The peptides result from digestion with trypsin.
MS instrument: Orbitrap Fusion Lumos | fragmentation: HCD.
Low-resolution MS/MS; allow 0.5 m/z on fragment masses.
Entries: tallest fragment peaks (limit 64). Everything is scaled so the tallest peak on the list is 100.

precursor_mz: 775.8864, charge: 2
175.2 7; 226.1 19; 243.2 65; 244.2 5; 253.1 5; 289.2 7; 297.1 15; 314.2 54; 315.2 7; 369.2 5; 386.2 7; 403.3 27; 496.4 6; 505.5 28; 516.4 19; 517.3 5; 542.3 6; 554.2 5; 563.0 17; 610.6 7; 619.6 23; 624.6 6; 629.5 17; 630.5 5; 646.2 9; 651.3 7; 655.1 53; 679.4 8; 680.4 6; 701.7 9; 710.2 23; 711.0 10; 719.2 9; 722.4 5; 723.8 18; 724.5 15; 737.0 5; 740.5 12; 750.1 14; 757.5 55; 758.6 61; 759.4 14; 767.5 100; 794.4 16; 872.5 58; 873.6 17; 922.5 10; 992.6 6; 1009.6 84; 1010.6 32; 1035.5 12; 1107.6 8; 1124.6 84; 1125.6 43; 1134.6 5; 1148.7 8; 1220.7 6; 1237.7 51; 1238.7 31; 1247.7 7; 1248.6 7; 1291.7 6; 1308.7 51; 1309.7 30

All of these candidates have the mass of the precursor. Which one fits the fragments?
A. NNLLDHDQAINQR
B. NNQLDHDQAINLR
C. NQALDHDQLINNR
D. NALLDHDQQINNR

(C)
Matches among the b and y ions: 5 for A, 3 for B, 24 for C and 7 for D.

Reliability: very strong, 99%
Ion assignments: 175.2 y1, 226.1 b2-17, 243.2 b2, 289.2 y2, 297.1 b3-17, 314.2 b3, 386.2 y3-17, 403.3 y3, 496.4 y8-18^2+, 505.5 y8^2+, 516.4 y4, 517.3 y4 M+1, 542.3 b5, 563.0 y9^2+, 619.6 y10^2+, 629.5 y5, 630.5 y5 M+1, 651.3 a6, 655.1 y11^2+, 679.4 b6, 719.2 y12^2+, 740.5 y6-17, 757.5 y6, 794.4 b7, 872.5 y7, 873.6 y7 M+1, 922.5 b8, 992.6 y8-17, 1009.6 y8, 1010.6 y8 M+1, 1035.5 b9, 1107.6 y9-17, 1124.6 y9, 1125.6 y9 M+1, 1148.7 b10, 1220.7 y10-17, 1237.7 y10, 1238.7 y10 M+1, 1291.7 y11-17, 1308.7 y11, 1309.7 y11 M+1